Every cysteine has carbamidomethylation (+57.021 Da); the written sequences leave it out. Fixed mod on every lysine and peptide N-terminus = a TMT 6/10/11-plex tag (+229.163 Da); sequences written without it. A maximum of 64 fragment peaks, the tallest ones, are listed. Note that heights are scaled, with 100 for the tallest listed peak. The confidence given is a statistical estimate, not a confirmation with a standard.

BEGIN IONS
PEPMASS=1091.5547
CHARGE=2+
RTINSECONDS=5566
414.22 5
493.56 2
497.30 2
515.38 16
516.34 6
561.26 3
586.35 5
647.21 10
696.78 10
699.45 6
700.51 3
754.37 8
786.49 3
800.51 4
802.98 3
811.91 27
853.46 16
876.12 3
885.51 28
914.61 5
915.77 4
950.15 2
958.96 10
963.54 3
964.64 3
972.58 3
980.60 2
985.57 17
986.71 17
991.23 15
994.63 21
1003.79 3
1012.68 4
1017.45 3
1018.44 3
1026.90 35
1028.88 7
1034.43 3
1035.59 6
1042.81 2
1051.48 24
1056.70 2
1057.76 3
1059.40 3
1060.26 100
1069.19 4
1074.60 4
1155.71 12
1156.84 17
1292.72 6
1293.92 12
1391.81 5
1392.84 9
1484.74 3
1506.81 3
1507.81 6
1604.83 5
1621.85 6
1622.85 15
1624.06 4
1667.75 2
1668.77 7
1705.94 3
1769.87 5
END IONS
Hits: {"VADALTNAVAHVDDM(+15.99)PNAL": 0.98}
PTMs: oxidation on M15
Calculated mass: 2181.0939 Da
Error: +0.4 ppm
Bonds covered: 12 of 18
From protein: Hemoglobin subunit alpha (HBA1, P69905)
Observed mass: 2181.095 Da
Peaks accounted for: b14^2 = 811.91, b8 = 985.57, b3 = 515.38, b10 = 1155.71, b12^2 = 696.78, b11^2 = 647.21, b5 = 699.45, b11 = 1292.72, b3 M+1 = 516.34, b14 = 1621.85, b7 = 914.61, y4 = 414.22, b12 = 1391.81, b14-17 = 1604.83, b4 = 586.35, b6 = 800.51, b7 M+1 = 915.77, b5 M+1 = 700.51, y5 = 561.26, b13 = 1506.81, b3-18 = 497.30, a9 = 1056.70, y16 = 1667.75

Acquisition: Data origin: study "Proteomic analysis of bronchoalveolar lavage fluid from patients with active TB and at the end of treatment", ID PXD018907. Origin (species): Homo sapiens. Recorded for this sample: material: bronchoalveolar lavage fluid supernatant; mixed groups: active TB pretreatment and end of treatment in one TMT set; extract: albumin and IgG depleted, C18 StageTip fractionated peptides; fraction: fraction 3. The digestion used trypsin. Peptides were fragmented with CID and the spectra were recorded on Orbitrap Fusion Lumos. Fragment masses are of low resolution, good to about 0.5 m/z.